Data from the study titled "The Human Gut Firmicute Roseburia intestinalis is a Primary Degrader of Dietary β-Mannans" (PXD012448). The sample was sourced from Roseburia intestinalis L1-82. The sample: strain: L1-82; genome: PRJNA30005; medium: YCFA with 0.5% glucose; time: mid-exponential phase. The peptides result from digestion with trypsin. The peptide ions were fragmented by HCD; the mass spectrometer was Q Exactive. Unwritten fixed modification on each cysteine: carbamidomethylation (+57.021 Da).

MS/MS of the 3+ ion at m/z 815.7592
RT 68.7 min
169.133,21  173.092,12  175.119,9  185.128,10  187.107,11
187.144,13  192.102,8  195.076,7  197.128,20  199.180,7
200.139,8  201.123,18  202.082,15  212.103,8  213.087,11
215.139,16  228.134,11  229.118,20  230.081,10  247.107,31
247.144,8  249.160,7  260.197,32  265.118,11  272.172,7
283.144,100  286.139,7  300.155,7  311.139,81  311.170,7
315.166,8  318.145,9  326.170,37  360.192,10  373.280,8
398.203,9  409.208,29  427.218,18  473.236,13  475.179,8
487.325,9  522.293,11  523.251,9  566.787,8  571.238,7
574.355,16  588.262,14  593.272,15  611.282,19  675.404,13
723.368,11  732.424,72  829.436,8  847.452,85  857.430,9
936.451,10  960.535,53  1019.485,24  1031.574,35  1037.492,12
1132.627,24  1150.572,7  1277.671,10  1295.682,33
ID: YFVSNPVETIYTALDGTSNILK [very high, 99%]
Modifications: none | Elemental formula: C112H173N25O36 | Mass error: +3.4 ppm | Intensity explained: 83% | Backbone bonds with an ion: 15 of 21 | Neutral mass: 2444.256 Da
Fragment matches: 169.133 -> internal PV-CO; 173.092 -> internal TA; 185.128 -> internal AL; 187.107 -> internal VS; 187.144 -> y3++; 197.128 -> internal PV; 200.139 -> internal NI-CO; 201.123 -> internal VE-CO; 202.082 -> internal SN; 212.103 -> internal NP; 215.139 -> internal TI; 228.134 -> internal NI; 229.118 -> internal VE; 247.107 -> internal YT-H2O; 247.144 -> internal FV; 260.197 -> y2; 265.118 -> internal YT; 283.144 -> a2; 286.139 -> internal LDG; 300.155 -> internal ALD; 311.139 -> b2; 311.170 -> internal NPV; 315.166 -> internal SNI; 326.170 -> internal PVE; 373.280 -> y3; 398.203 -> internal VSNP; 427.218 -> internal PVET; 487.325 -> y4; 574.355 -> y5; 593.272 -> b5-H2O; 611.282 -> b5; 675.404 -> y6; 732.424 -> y7; 829.436 -> y8-H2O; 847.452 -> y8; 936.451 -> b8; 960.535 -> y9; 1019.485 -> b9-H2O; 1031.574 -> y10; 1037.492 -> b9; 1132.627 -> y11; 1150.572 -> b10; 1277.671 -> y12-H2O; 1295.682 -> y12